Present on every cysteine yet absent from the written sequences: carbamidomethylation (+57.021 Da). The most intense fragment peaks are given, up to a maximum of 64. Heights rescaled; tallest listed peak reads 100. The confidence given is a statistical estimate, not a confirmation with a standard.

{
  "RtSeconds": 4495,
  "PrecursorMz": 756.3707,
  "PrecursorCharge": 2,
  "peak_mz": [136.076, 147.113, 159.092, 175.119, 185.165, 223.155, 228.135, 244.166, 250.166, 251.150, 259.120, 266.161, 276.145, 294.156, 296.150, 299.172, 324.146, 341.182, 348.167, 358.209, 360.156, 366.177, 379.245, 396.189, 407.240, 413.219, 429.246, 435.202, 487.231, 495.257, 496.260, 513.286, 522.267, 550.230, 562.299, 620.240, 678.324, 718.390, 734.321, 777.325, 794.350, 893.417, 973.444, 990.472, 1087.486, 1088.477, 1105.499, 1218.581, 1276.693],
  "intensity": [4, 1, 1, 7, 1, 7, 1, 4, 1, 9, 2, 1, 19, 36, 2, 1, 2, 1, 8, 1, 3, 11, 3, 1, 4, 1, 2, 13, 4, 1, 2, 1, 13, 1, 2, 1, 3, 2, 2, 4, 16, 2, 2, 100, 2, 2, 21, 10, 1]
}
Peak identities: 175.119: y1 +R | 435.202: y3 +ME | 550.230: y4 +D | 794.350: y6 +PF | 893.417: y7 +V | 990.472: y8 +P | 1105.499: y9 +D | 1218.581: y10 +L | 678.324: y11²⁺ +H | 294.156: b3 +GVH | 407.240: b4 +L | 522.267: b5 +D | 718.390: b7 +PV | 777.325: y6-NH3 | 973.444: y8-NH3 | 487.231: y8-NH3²⁺ | 1087.486: y9-H2O | 1088.477: y9-NH3 | 276.145: b3-H2O | 266.161: a3 | 379.245: a4 | 223.155: int(HL-CO) | 251.150: int(HL) | 360.156: int(PFD) | 366.177: int(HLD) | 620.240: int(PFDME)
Call: GVHLDPVPFDMER
ID confidence: 99%
PTMs: none
Elemental formula: C67H102N18O20S
Monoisotopic mass: 1510.7238 Da
Mass error: +2.0 ppm
Matched intensity: 87%
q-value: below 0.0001
Neutral mass: 1510.727 Da

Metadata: Sampled organism(s): Cajanus cajan. Sample details: material: leaf. Enzyme used for proteolysis: trypsin. The instrument used was Q Exactive HF.